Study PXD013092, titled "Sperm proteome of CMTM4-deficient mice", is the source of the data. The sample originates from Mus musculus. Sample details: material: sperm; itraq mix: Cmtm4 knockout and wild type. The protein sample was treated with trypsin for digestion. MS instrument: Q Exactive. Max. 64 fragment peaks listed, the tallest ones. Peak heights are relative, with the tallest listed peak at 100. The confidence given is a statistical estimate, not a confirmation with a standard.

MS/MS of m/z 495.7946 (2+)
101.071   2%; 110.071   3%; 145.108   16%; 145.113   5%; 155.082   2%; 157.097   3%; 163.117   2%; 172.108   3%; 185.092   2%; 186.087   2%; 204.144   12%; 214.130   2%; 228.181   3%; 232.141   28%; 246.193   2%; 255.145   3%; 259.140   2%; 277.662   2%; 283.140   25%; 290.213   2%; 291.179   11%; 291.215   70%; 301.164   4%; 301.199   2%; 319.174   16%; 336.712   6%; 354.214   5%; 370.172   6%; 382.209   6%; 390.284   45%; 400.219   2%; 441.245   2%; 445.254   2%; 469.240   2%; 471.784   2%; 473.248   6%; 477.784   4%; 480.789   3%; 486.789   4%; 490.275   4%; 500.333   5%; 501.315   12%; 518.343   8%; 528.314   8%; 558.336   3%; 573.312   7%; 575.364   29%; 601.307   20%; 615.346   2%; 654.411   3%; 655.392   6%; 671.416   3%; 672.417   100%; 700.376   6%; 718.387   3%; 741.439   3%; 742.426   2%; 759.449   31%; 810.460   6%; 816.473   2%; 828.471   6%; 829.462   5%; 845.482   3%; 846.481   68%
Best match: [iTRAQ4plex]-SSPGQVK[iTRAQ4plex]
Probability correct: 0.99
Formula: C37[13C]6H75N11[15N]2O13
Calculated mass: 989.5749 Da
Precursor mass error: -0.3 ppm
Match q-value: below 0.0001
Protein: Aldo-keto reductase family 1 member B7 (Akr1b7, P21300)
Precursor neutral mass: 989.575 Da
Order not shown by the fragments: none
What each peak is: 672.417: y5, 291.215: y1, 390.284: y2, 759.449: y6, 575.364: y4, 232.141: b1, 283.140: int(PGQ), 601.307: b5, 145.108: cleaved tag, 319.174: b2, 501.315: y3-NH3, 204.144: a1, 291.179: a2, 518.343: y3, 573.312: a5, 473.248: b4, 700.376: b6, 382.209: int(PGQV), 655.392: y5-NH3, 336.712: y5++, 370.172: int(SPGQ), 500.333: y3-H2O, 486.789: precursor-H2O++, 301.164: b2-H2O, 558.336: y4-NH3, 157.097: int(SP-CO), 741.439: y6-H2O, 445.254: a4, 155.082: int(PG), 186.087: int(GQ), 742.426: y6-NH3, 101.071: immonium Q, 185.092: int(SP)